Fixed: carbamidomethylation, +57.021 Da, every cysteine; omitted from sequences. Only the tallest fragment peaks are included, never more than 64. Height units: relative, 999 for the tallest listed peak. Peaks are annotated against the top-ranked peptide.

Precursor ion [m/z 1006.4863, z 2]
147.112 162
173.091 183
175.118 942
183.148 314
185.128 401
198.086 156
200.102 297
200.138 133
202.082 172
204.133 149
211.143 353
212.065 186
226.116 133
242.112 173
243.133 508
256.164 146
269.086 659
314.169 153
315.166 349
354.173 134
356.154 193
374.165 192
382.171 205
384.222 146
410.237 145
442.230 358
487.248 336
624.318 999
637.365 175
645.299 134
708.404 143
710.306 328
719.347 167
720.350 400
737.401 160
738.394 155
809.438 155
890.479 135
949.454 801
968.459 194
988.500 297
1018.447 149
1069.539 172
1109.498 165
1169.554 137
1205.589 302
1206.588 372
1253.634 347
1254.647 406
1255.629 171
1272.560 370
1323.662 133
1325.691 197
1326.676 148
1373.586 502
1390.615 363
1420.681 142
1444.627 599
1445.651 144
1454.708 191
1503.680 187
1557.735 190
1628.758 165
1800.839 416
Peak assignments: 175.12 is y1 | 1444.63 is y12 | 1373.59 is y11 | 185.13 is b2 | 720.35 is y6 | 1272.56 is y10 | 1557.74 is y13 | 1628.76 is y14 | 1109.50 is y9 | 256.16 is b3 | 384.22 is b4
Plausible peptides:
1. AIAQALATYQCTSSELER | 85%
2. anything else | 15%
Theoretical neutral mass: 2010.9681 Da; Matched intensity: 23%; Cleavages seen: 10 of 17; Neutral mass: 2010.958 Da

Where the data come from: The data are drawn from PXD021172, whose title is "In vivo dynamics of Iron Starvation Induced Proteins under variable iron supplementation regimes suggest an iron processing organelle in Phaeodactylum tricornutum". The sample under study is from Phaeodactylum tricornutum. The sample: material: cells. Proteins were proteolysed with trypsin. Spectra from Q Exactive Plus.